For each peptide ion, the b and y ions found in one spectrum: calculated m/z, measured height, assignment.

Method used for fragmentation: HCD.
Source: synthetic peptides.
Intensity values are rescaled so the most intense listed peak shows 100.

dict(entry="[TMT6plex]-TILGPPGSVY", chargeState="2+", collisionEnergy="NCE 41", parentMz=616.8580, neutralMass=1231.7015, mass=np.array([182.081,281.150,331.218,444.302,557.386,614.407,619.309,711.460,865.534,952.567]), rel_int=np.array([6,1,13,24,26,100,2,3,5,5]), label=["y(1)","y(2)","b(1)","b(2)","b(3)","b(4)","y(6)","b(5)","b(7)","b(8)"])

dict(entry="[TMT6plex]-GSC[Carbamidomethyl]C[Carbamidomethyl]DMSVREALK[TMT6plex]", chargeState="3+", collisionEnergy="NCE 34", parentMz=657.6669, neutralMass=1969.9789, mass=np.array([287.192,374.224,376.276,423.274,472.808,489.360,516.324,560.397,581.844,639.358,641.781,689.440,694.285,706.302,719.373,798.362,809.312,842.905,940.352,1027.384,1126.453]), rel_int=np.array([3,2,20,2,3,12,3,13,100,4,7,15,2,5,2,5,48,3,5,5,2]), label=["b(1)","b(2)","y(1)","y(5)(2+)","y(6)(2+)","y(2)","y(7)(2+)","y(3)","y(8)(2+)","y(9)(2+)","b(9)(2+)","y(4)","b(4)","b(10)(2+)","y(10)(2+)","b(12)(2+)","b(5)","y(12)(2+)","b(6)","b(7)","b(8)"])

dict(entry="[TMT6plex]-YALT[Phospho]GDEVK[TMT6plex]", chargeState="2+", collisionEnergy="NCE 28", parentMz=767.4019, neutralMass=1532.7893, mass=np.array([376.276,393.234,464.271,475.344,577.355,604.387,776.435,930.417,957.449,1059.460,1070.533,1141.570,1158.528]), rel_int=np.array([49,39,38,27,41,54,100,14,3,5,2,5,5]), label=["y(1)","b(1)","b(2)","y(2)","b(3)","y(3)","y(5)","b(6)","y(6)","b(7)","y(7)","y(8)","b(8)"])

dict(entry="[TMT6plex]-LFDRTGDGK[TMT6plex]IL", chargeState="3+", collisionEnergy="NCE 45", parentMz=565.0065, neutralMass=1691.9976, mass=np.array([132.102,245.186,343.254,381.229,431.753,460.264,490.323,517.777,544.835,546.288,602.348,602.444,605.350,659.465,675.883,774.492,831.514,932.561,1034.547,1091.568]), rel_int=np.array([8,4,76,21,3,4,46,100,39,7,5,9,99,82,15,11,25,19,9,18]), label=["y(1)","y(2)","b(1)","b(4)(2+)","b(5)(2+)","b(6)(2+)","b(2)","b(7)(2+)","y(8)(2+)","b(8)(2+)","y(9)(2+)","y(3)","b(3)","y(4)","y(10)(2+)","y(5)","y(6)","y(7)","b(7)","b(8)"])

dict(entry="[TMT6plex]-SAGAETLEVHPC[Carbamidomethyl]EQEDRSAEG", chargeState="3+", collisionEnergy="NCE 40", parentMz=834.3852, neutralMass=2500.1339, mass=np.array([317.202,388.239,445.261,516.298,519.252,634.279,645.341,746.388,859.472,891.380,988.515,1020.423,1087.583,1180.453,1277.506]), rel_int=np.array([8,8,10,17,28,10,34,55,33,13,100,14,21,18,97]), label=["b(1)","b(2)","b(3)","b(4)","y(5)","y(6)","b(5)","b(6)","b(7)","y(8)","b(8)","y(9)","b(9)","y(10)","y(11)"])

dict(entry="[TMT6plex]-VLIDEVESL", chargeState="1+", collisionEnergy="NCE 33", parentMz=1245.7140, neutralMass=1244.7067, mass=np.array([219.134,329.239,442.323,555.407,670.434,799.476,898.545,1027.587,1114.619]), rel_int=np.array([1,80,100,49,95,81,38,32,11]), label=["y(2)","b(1)","b(2)","b(3)","b(4)","b(5)","b(6)","b(7)","b(8)"])

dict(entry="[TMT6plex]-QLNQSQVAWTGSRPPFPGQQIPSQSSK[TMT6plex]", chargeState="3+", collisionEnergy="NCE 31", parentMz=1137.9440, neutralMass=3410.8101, mass=np.array([358.229,713.414,843.450,862.483,863.970,928.505,1014.037,1064.571,1098.610,1219.132,1275.674,1350.209,1527.802,1629.880]), rel_int=np.array([20,20,20,100,20,20,20,20,20,20,40,20,20,40]), label=["b(1)","b(4)","b(13)(2+)","y(6)","y(14)(2+)","b(6)","b(16)(2+)","y(18)(2+)","b(8)","b(20)(2+)","b(21)(2+)","y(23)(2+)","y(26)(2+)","y(13)"])

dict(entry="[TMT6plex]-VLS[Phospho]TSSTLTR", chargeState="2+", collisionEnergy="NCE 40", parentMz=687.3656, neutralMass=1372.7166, mass=np.array([175.119,276.167,329.239,389.251,442.323,490.298,523.250,577.330,664.362,765.410,1199.612]), rel_int=np.array([100,12,88,11,29,9,5,11,12,17,5]), label=["y(1)","y(2)","b(1)","y(3)","b(2)","y(4)","y(9)(2+)","y(5)","y(6)","y(7)","b(9)"])

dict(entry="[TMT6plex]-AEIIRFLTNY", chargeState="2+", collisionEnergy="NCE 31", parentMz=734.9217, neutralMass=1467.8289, mass=np.array([182.081,296.124,301.207,397.172,406.763,430.250,480.297,536.839,543.334,587.363,644.385,656.418,657.324,813.425,926.509,959.588,1039.594,1168.636,1173.719,1287.762]), rel_int=np.array([7,19,30,9,30,46,12,22,38,29,100,30,2,13,15,2,32,36,6,2]), label=["y(1)","y(2)","b(1)","y(3)","b(5)(2+)","b(2)","b(6)(2+)","b(7)(2+)","b(3)","b(8)(2+)","b(9)(2+)","b(4)","y(5)","y(6)","y(7)","b(6)","y(8)","y(9)","b(8)","b(9)"])

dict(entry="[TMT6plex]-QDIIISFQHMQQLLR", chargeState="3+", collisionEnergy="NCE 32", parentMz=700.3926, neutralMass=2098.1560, mass=np.array([120.081,288.203,401.287,463.255,473.256,529.346,586.340,600.819,656.367,657.404,699.424,721.887,785.916,788.445,812.508,813.961,849.945,906.487,925.504,963.029,1046.608,1053.562,1174.667,1200.631,1287.663,1400.747]), rel_int=np.array([66,26,8,61,24,16,55,13,26,58,100,11,8,84,50,8,18,13,79,11,13,26,42,11,16,8]), label=["Imm-F","y(2)","y(3)","y(7)(2+)","b(2)","y(4)","b(3)","y(9)(2+)","b(9)(2+)","y(5)","b(4)","b(10)(2+)","b(11)(2+)","y(6)","b(5)","y(13)(2+)","b(12)(2+)","b(13)(2+)","y(7)","b(14)(2+)","b(7)","y(8)","b(8)","y(9)","y(10)","y(11)"])

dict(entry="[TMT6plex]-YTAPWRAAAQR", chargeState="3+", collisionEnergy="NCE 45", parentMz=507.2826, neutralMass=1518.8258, mass=np.array([175.119,303.178,336.699,374.215,393.234,445.252,478.265,494.281,502.779,513.783,516.289,564.307,565.318,573.817,609.335,662.371,672.390,673.364,848.450,858.469,955.522,1146.626]), rel_int=np.array([90,6,3,12,43,23,7,78,16,4,50,11,100,9,5,3,2,3,5,2,2,1]), label=["y(1)","y(2)","y(6)(2+)","y(3)","b(1)","y(4)","y(8)(2+)","b(2)","b(6)(2+)","y(9)(2+)","y(5)","y(10)(2+)","b(3)","b(8)(2+)","b(9)(2+)","b(4)","y(6)","b(10)(2+)","b(5)","y(7)","y(8)","b(8)"])

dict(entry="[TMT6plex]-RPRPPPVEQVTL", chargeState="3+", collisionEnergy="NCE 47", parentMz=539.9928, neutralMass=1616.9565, mass=np.array([132.102,193.639,233.150,320.216,368.743,386.271,417.269,465.795,515.330,579.851,639.425,643.880,1158.694]), rel_int=np.array([25,2,29,2,1,22,3,16,25,100,7,23,4]), label=["y(1)","b(1)(2+)","y(2)","b(3)(2+)","b(4)(2+)","b(1)","b(5)(2+)","b(6)(2+)","b(7)(2+)","b(8)(2+)","b(3)","b(9)(2+)","b(8)"])

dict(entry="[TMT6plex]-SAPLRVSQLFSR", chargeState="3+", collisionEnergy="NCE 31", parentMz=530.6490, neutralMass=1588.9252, mass=np.array([175.119,261.655,262.151,317.202,325.685,377.742,388.239,409.219,427.276,470.793,496.785,522.303,534.822,591.364,598.376,601.854,637.372,650.362,664.898,708.414,737.394,836.462,1068.636]), rel_int=np.array([84,1,16,14,2,80,94,31,9,10,4,35,55,100,28,20,22,24,84,92,70,61,2]), label=["y(1)","y(4)(2+)","y(2)","b(1)","y(5)(2+)","b(5)(2+)","b(2)","y(3)","b(6)(2+)","b(7)(2+)","y(8)(2+)","y(4)","b(8)(2+)","b(9)(2+)","b(4)","y(10)(2+)","y(11)(2+)","y(5)","b(10)(2+)","b(11)(2+)","y(6)","y(7)","b(8)"])